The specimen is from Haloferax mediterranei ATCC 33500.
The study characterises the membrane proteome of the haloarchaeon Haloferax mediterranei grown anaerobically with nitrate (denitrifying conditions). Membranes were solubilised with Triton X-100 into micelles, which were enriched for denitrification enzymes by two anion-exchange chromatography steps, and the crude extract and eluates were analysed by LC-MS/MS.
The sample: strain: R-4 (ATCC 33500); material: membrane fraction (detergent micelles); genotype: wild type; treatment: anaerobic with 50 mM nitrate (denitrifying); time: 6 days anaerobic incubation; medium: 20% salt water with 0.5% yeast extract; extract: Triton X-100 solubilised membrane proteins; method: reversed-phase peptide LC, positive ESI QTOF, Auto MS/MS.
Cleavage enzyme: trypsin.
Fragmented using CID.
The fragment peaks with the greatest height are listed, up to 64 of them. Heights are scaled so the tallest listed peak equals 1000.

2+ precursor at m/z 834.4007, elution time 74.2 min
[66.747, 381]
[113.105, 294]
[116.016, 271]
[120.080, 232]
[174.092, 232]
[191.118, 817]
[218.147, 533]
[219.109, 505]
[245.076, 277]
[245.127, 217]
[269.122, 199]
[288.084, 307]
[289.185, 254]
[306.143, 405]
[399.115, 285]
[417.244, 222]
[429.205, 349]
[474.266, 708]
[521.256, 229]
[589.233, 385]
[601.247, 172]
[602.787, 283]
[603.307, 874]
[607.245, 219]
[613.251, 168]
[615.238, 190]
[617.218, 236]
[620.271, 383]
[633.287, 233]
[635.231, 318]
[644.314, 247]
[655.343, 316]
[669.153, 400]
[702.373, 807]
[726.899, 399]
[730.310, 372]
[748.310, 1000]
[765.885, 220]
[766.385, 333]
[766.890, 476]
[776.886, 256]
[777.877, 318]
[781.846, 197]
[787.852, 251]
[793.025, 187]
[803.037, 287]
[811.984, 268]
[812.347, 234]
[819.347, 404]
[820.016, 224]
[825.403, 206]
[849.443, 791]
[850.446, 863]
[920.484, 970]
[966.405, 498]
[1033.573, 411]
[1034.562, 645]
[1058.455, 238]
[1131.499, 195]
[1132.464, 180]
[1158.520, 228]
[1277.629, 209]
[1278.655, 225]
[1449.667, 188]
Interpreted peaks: 218.147 (y(2)); 289.185 (y(3)); 417.244 (y(5)); 474.266 (y(6)); 603.307 (y(7)); 702.373 (y(8)); 849.443 (y(9)); 920.484 (y(10)); 1033.573 (y(11)); 1277.629 (y(13)); 1449.667 (y(15)); 219.109 (b(2)); 635.231 (b(6)); 748.310 (b(7)); 819.347 (b(8)); 966.405 (b(9)); 617.218 (b(6)-H2O); 730.310 (b(7)-H2O); 191.118 (a(2)); 825.403 (precursor-H2O(2+)); 245.076 (internal-DE); 120.080 (immonium F); 850.446 (y(9) 13C)
Putative IDs:
1) AFGDDELAFVEGGAAAK (99%)
Molecular formula: C74H110N18O26
Share of listed intensity explained: 50%
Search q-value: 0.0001
Neutral mass: 1666.787 Da
Stretches of unproven order: A1-F2, G3-D4, D5-E6, G13-A14, A16-K17